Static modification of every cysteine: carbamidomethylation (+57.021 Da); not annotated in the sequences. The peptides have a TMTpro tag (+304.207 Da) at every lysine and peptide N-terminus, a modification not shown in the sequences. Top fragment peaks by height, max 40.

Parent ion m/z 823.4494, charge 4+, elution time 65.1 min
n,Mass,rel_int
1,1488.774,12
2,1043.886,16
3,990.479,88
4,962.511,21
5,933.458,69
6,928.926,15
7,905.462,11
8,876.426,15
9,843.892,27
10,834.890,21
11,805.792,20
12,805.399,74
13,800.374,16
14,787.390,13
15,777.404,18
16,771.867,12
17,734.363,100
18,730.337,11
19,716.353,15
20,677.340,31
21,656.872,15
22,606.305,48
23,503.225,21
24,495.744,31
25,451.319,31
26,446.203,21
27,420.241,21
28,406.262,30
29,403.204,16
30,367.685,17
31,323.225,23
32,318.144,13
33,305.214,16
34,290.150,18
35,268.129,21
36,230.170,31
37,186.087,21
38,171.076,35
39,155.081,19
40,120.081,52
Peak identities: y1 +K (451.319); y9^2+ (656.872); y16^3+ (805.792); y20^3+ (962.511); b1 +T (406.262); b5 (876.426); cleaved tag (305.214)
Interpretation: TPEEDVKEVEVDRSETSTSLK (tentative, 60%)
Observed mass: 3289.768 Da

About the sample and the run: This sample is of Homo sapiens origin. Protease: trypsin. The peptide ions were fragmented by HCD; the mass spectrometer was Orbitrap Exploris 480.